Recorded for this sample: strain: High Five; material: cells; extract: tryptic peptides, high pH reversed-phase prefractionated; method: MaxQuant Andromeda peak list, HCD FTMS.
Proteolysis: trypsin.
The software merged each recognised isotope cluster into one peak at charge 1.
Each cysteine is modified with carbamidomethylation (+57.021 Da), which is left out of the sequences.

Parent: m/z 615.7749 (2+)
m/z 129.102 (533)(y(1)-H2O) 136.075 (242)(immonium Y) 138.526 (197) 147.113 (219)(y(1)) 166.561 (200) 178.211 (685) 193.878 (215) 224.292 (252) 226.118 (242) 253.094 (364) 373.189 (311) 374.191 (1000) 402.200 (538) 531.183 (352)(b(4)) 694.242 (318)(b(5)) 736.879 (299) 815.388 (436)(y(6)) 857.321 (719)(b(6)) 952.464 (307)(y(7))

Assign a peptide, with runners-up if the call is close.
YDHDYYLNK - 0.99

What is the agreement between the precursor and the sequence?
Calculated m/z 615.7749 implies an error of 0.0 ppm.

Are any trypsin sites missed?
Zero.

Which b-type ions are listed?
b4, b5 and b6.